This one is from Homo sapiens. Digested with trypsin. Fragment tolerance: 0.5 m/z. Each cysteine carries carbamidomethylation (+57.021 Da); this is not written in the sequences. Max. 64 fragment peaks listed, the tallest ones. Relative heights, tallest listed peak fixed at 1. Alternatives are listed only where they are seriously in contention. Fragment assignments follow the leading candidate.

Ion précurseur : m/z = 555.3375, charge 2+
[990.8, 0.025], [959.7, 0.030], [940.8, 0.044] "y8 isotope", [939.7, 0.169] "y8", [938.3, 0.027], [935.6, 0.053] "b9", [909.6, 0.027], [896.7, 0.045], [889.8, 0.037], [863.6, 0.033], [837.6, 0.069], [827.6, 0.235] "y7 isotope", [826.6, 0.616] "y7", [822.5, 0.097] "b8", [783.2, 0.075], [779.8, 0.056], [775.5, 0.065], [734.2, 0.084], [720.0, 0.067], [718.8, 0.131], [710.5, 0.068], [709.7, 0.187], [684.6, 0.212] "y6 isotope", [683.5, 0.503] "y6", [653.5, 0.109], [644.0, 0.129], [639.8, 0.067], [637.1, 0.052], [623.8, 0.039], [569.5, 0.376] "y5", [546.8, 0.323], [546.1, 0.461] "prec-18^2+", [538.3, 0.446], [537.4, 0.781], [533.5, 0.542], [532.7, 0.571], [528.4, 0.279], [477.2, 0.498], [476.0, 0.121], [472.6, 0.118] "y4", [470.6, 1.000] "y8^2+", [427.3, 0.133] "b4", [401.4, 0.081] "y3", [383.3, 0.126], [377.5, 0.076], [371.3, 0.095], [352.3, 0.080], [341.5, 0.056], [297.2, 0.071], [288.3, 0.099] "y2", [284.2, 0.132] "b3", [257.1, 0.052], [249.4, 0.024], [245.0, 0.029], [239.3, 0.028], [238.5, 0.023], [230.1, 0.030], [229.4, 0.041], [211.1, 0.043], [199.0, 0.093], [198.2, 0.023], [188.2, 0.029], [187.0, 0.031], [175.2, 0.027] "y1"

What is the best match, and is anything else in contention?
GLIE(+14.02)NPALLR (confidence 0.90)